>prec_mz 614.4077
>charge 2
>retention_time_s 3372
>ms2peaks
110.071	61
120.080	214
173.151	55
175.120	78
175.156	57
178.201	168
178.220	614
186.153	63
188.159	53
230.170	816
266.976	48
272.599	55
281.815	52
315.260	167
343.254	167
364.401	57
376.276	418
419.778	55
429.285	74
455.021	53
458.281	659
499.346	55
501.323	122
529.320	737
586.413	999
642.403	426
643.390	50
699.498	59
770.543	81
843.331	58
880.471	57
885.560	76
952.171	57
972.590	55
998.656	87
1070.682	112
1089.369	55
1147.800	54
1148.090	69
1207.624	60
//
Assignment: [TMT6plex]-IDAIPIK[TMT6plex] [possible]; alternatively [TMT6plex]-LDAIPIK[TMT6plex] [possible]
The I/L forms fit the peaks equally well.
Observed mass: 1226.801 Da
Annotated peaks, taking the likeliest candidate: {"230.170": "whole tag", "315.260": "a1", "343.254": "b1", "376.276": "y1", "458.281": "b2", "501.323": "a3", "529.320": "b3", "586.413": "y3", "642.403": "b4", "699.498": "y4", "885.560": "y6"}

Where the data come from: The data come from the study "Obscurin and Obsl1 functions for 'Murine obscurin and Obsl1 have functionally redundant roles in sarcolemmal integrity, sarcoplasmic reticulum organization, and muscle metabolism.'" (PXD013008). Derived from Mus musculus. Sample conditions: run type: fraction series; material: tibialis anterior muscle. Proteins were cut into peptides with trypsin. MS instrument: LTQ Orbitrap Elite | fragmentation: HCD.